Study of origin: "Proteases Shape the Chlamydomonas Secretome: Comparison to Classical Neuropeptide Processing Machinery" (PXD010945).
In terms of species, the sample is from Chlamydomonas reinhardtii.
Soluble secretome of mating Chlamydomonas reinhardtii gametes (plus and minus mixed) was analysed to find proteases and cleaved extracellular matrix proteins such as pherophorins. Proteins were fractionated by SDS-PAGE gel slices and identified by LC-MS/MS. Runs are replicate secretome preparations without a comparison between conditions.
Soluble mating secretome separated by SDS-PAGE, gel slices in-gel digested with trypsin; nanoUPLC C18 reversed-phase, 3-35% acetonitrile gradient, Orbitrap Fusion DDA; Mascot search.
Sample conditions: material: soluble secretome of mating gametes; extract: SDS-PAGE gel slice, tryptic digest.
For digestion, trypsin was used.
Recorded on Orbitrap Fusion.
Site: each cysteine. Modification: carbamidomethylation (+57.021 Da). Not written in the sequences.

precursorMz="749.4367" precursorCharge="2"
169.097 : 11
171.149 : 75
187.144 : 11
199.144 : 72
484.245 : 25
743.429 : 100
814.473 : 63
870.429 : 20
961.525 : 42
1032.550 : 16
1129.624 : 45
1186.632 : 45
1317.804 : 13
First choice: VVLGPAFAPSLADIK
ID confidence: 90%
Mods: none | Elemental formula: C71H116N16O19 | Precursor error: -0.9 ppm | Bond coverage: 6 of 14 | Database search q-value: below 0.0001 | Source protein: UTP-monosaccharide-1-phosphate uridylyltransferase (CHLRE_14g621751v5, A0A2K3CY14) | Precursor neutral mass: 1496.859 Da
Peak assignments: 743.429 (y7), 171.149 (a2), 199.144 (b2), 814.473 (y8), 1129.624 (y11), 1186.632 (y12), 961.525 (y9), 169.097 (internal PA)